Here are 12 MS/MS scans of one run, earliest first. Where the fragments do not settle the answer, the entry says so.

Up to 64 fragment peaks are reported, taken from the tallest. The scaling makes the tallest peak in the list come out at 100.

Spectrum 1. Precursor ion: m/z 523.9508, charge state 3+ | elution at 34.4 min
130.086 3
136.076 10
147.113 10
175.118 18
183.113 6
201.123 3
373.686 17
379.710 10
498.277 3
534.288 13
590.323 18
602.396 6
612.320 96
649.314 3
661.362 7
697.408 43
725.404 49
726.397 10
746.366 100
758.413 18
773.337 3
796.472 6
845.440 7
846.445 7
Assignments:
* 147.113 = y1 +K
* 534.288 = y6
* 649.314 = y7 +N(+0.98)
* 746.366 = y8 +P
* 373.686 = y8++
* 845.440 = y9 +V
* 498.277 = b6
* 612.320 = b7 +N
* 725.404 = b8 +I
* 130.086 = y1-NH3
* 201.123 = y2-NH3
* 697.408 = a8
* 846.445 = y9 isotope
Likeliest peptide: ARAGAANIVPN(+0.98)STGAAK
Certainty: good
Alternative assignments: -
Bond coverage: 7 of 16
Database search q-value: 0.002

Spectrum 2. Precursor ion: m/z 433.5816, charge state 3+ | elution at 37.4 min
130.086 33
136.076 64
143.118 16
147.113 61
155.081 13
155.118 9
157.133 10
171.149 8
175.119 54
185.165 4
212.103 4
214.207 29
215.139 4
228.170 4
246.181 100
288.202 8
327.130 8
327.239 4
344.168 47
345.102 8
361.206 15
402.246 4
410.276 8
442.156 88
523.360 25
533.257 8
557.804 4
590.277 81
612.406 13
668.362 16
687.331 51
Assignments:
* 147.113 = y1 +K
* 246.181 = y2 +V
* 361.206 = y3 +D
* 533.257 = y5 +GN(+0.98)
* 590.277 = y6 +G
* 687.331 = y7 +P
* 344.168 = y7++
* 228.170 = b2 +KV
* 327.239 = b3 +V
* 612.406 = b6 +ITA
* 130.086 = y1-NH3
* 155.118 = b3-H2O++
* 523.360 = b5-H2O
* 155.081 = int. PG
* 212.103 = int. PGG
* 215.139 = int. IT
* 327.130 = int. PGGN(+0.98)
* 345.102 = int. GGN(+0.98)D
* 442.156 = int. PGGN(+0.98)D
Likeliest peptide: KVVITAPGGN(+0.98)DVK
Certainty: firm
Alternative assignments: -
Bond coverage: 8 of 12
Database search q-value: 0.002

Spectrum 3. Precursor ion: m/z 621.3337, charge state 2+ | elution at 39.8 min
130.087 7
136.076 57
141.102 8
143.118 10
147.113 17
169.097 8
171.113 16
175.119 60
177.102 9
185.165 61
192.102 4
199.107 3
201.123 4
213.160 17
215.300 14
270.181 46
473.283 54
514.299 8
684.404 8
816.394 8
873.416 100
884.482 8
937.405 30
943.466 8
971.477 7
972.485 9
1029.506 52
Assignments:
* 175.119 = y1 +R
* 473.283 = y4 +AIN
* 816.394 = y9
* 873.416 = y10 +G
* 972.485 = y11 +V
* 1029.506 = y12 +G
* 213.160 = b2 +VI
* 270.181 = b3 +G
* 185.165 = a2
* 143.118 = int. IG-CO
* 171.113 = int. IG
Likeliest peptide: VIGVGGGGGN(+0.98)AINR
Certainty: fair
Alternative assignments: VIGVGGGGGNAIN(+0.98)R, speculative
Too few site-determining ions to place the modification firmly.

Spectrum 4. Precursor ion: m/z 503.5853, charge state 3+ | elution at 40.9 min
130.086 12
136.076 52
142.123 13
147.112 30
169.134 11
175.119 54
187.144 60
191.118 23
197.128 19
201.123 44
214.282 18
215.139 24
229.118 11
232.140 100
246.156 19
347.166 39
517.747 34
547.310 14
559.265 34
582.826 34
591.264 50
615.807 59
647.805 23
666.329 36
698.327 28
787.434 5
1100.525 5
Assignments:
* 175.119 = y1 +R
* 232.140 = y2 +G
* 347.166 = y3 +D
* 517.747 = y9++
* 591.264 = y10++ +M(+15.99)
* 647.805 = y11++ +L
* 698.327 = y12++ +T
* 215.139 = b2 +LT
* 559.265 = y10-CH4SO++
* 615.807 = y11-CH4SO++
* 666.329 = y12-CH4SO++
* 197.128 = b2-H2O
* 187.144 = a2
* 201.123 = int. SL
Likeliest peptide: LTLM(+15.99)SESLRN(+0.98)DGR
Certainty: good
Alternative assignments: -
Bond coverage: 7 of 12
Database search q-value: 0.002

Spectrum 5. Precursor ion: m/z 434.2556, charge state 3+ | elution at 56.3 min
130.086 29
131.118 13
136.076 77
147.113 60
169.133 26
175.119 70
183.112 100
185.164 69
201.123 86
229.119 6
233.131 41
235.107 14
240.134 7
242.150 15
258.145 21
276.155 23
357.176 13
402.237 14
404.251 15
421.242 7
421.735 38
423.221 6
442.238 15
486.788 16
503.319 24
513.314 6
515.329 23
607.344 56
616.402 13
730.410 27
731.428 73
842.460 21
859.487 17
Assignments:
* 147.113 = y1 +K
* 276.155 = y2 +E
* 404.251 = y3 +K
* 503.319 = y4 +V
* 616.402 = y5 +I
* 731.428 = y6 +D
* 859.487 = y7 +Q
* 486.788 = y8++ +L
* 229.119 = b2 +EV
* 130.086 = y1-NH3
* 258.145 = y2-H2O
* 842.460 = y7-NH3
* 421.242 = y7-H2O++
* 421.735 = y7-NH3++
* 201.123 = a2
* 242.150 = int. LQ
* 357.176 = int. LQD
Likeliest peptide: EVVLQDIVKEK at M+1
Certainty: firm
Alternative assignments: -
Bond coverage: 9 of 10
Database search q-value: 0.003

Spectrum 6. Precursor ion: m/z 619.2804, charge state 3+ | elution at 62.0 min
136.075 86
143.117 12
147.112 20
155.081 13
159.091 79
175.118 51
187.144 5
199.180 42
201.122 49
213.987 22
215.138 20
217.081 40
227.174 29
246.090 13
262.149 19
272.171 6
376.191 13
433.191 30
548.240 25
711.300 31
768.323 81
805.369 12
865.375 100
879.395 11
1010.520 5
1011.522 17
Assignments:
* 175.118 = y1 +R
* 262.149 = y2 +S
* 376.191 = y3 +N
* 548.240 = y5 +GD
* 711.300 = y6 +Y
* 768.323 = y7 +G
* 865.375 = y8 +P
* 433.191 = y8++
* 805.369 = b7
* 217.081 = a2
* 155.081 = int. PG
* 136.075 = imm(Y)
* 159.091 = imm(W)
Likeliest peptide: DEN(+0.98)GKFIWPGYGDNSR
Certainty: good
Alternative assignments: -
Bond coverage: 8 of 15

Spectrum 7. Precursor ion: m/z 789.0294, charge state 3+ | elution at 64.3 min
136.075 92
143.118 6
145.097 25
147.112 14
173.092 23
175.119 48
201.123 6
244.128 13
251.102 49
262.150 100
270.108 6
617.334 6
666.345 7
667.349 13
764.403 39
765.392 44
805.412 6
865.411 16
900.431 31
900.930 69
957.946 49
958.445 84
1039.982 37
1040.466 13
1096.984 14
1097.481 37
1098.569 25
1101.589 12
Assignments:
* 175.119 = y1 +R
* 262.150 = y2 +S
* 765.392 = y6
* 1098.569 = y9 +YGI
* 865.411 = y15++
* 900.930 = y16++ +A
* 958.445 = y17++ +N(+0.98)
* 1039.982 = y18++ +Y
* 1096.984 = y19++ +N
* 173.092 = b2 +AT
* 270.108 = b3-NH3
* 145.097 = a2
* 136.075 = imm(Y)
Likeliest peptide: ATNYN(+0.98)AGDRSTDYGIFQIN(+0.98)SR
Certainty: fair
Alternative assignments: ATNYN(+0.98)AGDRSTDYGIFQ(+0.98)INSR, speculative
Too few site-determining ions to place the modification firmly.

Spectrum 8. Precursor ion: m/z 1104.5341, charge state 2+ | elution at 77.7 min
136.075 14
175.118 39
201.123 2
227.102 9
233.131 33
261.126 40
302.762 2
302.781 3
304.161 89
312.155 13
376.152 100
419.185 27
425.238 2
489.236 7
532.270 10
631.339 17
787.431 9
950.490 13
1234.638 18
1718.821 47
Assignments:
* 175.118 = y1 +R
* 304.161 = y2 +E
* 419.185 = y3 +D
* 532.270 = y4 +I
* 631.339 = y5 +V
* 787.431 = y7 +GV
* 950.490 = y8 +Y
* 1234.638 = y12
* 1718.821 = y16
* 261.126 = b2 +M(+15.99)I
* 376.152 = b3 +D
* 489.236 = b4 +L
* 312.155 = b3-CH4SO
* 425.238 = b4-CH4SO
* 233.131 = a2
* 227.102 = int. PE
* 136.075 = imm(Y)
Likeliest peptide: M(+15.99)IDLPEEEGGGLYGVVIDER at M+1
Certainty: firm
Alternative assignments: -
Bond coverage: 11 of 19
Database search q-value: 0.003

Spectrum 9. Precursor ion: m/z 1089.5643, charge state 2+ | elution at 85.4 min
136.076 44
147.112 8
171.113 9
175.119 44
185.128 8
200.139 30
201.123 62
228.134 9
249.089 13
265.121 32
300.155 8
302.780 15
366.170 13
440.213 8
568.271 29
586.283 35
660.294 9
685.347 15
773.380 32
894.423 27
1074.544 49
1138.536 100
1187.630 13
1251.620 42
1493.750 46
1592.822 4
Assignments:
* 265.121 = y2 +M(+15.99)V
* 366.170 = y3 +T
* 894.423 = y8
* 1138.536 = y10 +PF
* 1251.620 = y11 +L
* 1493.750 = y13 +LE
* 1592.822 = y14 +V
* 171.113 = b2 +VA
* 300.155 = b3 +E
* 586.283 = b6 +GTQ
* 685.347 = b7 +V
* 201.123 = y2-CH4SO
* 1074.544 = y10-CH4SO
* 1187.630 = y11-CH4SO
* 440.213 = b5-H2O
* 568.271 = b6-H2O
* 200.139 = int. QV-CO
* 228.134 = int. QV
* 249.089 = int. TM(+15.99)
* 660.294 = int. PFKGDD
Likeliest peptide: VAEGTQVLELPFKGDDITM(+15.99)V
Certainty: good
Alternative assignments: -
Bond coverage: 9 of 19

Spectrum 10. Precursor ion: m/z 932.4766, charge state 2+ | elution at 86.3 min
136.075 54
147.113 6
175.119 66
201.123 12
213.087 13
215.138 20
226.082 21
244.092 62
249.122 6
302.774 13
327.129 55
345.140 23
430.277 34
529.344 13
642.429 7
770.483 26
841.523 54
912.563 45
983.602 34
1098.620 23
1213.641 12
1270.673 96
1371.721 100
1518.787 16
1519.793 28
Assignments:
* 175.119 = y1 +R
* 430.277 = y4 +AAL
* 529.344 = y5 +V
* 642.429 = y6 +L
* 770.483 = y7 +Q
* 841.523 = y8 +A
* 912.563 = y9 +A
* 983.602 = y10 +A
* 1098.620 = y11 +D
* 1213.641 = y12 +D
* 1270.673 = y13 +G
* 1371.721 = y14 +T
* 1518.787 = y15 +F
* 244.092 = b2 +NE
* 345.140 = b3 +T
* 226.082 = b2-H2O
* 327.129 = b3-H2O
* 249.122 = int. TF
* 1519.793 = y15 isotope
Likeliest peptide: NETFTGDDAAAQLVAALR at M+1
Certainty: good
Alternative assignments: -
Bond coverage: 14 of 17
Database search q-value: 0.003

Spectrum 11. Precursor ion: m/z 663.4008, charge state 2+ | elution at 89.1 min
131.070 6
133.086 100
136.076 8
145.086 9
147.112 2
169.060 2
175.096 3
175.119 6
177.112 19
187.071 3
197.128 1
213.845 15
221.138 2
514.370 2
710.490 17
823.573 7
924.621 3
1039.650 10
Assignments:
* 175.119 = y1 +R
* 514.370 = y4 +LLL
* 710.490 = y6 +PV
* 823.573 = y7 +L
* 924.621 = y8 +T
* 1039.650 = y9 +D
* 187.071 = b2 +EG
* 169.060 = b2-H2O
Likeliest peptide: EGVDTLPVLLLR at M+1
Certainty: firm
Alternative assignments: -
Bond coverage: 7 of 11
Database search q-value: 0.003

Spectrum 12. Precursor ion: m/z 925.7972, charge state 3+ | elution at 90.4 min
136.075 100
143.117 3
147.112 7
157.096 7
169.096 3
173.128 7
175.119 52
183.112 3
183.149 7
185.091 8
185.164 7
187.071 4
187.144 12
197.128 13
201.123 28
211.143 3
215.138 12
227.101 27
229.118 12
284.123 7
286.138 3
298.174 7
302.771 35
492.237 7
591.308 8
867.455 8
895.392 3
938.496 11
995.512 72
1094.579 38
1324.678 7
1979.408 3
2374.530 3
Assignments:
* 175.119 = y1 +R
* 492.237 = y4 +SET
* 591.308 = y5 +V
* 867.455 = y7 +YL
* 938.496 = y8 +A
* 995.512 = y9 +G
* 1094.579 = y10 +V
* 1324.678 = y12 +TE
* 215.138 = b2 +IT
* 197.128 = b2-H2O
* 298.174 = b3-H2O
* 187.144 = a2
* 157.096 = int. VG
* 187.071 = int. DA
* 201.123 = int. EV-CO
* 229.118 = int. EV
* 286.138 = int. EVG
* 136.075 = imm(Y)
Likeliest peptide: ITTGANGLASFTDAQTEVGAYLVSETR at M+3
Certainty: tentative
Alternative assignments: ITTGAN(+0.98)GLASFTDAQTEVGAYLVSETR at M+2, speculative
Either deamidation, or the instrument picked a heavier isotope.

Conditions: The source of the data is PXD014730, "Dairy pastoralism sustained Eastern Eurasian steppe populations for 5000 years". Sample details: organism: Homo sapiens (ancient); material: dental calculus; extract: demineralized, SP3 protein extraction. For digestion, trypsin was used. The measurements were made on Q Exactive.